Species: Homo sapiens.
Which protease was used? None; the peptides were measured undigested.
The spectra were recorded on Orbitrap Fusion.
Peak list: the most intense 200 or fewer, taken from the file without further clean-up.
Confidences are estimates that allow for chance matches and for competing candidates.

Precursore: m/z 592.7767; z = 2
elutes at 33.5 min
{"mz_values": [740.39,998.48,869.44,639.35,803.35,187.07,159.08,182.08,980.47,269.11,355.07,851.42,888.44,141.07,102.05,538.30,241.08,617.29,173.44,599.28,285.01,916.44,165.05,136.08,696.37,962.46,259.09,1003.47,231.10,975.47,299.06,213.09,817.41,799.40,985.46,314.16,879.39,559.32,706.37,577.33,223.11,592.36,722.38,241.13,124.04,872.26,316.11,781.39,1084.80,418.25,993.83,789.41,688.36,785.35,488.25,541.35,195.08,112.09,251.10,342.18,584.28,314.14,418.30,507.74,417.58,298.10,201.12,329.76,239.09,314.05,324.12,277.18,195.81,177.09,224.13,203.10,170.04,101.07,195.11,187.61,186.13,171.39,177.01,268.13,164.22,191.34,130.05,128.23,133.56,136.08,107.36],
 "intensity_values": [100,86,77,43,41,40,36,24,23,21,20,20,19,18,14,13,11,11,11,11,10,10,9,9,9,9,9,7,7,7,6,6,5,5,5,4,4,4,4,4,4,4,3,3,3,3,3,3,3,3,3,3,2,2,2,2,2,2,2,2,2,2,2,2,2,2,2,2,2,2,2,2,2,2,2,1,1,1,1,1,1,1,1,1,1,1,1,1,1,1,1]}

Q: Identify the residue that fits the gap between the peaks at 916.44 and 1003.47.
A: The spacing of 87.03 matches serine (S), whose residue mass is 87.03.

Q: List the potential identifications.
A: GEEETTRISY
Probability: 0.99
Competing matches: -

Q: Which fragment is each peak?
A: {"182.08": "y1", "269.11": "y2", "538.30": "y4", "639.35": "y5", "740.39": "y6", "869.44": "y7", "998.48": "y8", "187.07": "b2", "316.11": "b3", "803.35": "b7", "916.44": "b8", "1003.47": "b9", "251.10": "y2-H2O", "722.38": "y6-H2O", "851.42": "y7-H2O", "980.47": "y8-H2O", "298.10": "b3-H2O", "785.35": "b7-H2O", "985.46": "b9-H2O", "159.08": "a2", "888.44": "a8", "975.47": "a9", "201.12": "int(IS)", "203.10": "int(TT)", "213.09": "int(ET-H2O)", "231.10": "int(ET)", "241.08": "int(EE-H2O)", "259.09": "int(EE)", "488.25": "int(ETTR)", "102.05": "imm E", "112.09": "imm R-NH3", "136.08": "imm Y"}

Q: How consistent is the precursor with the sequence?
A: Theory gives m/z 592.7751; the error is then +2.7 ppm.

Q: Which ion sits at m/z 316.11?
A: Assignment for m/z 316.11: b3, i.e. the first 3 residues (GEE), charge 1+.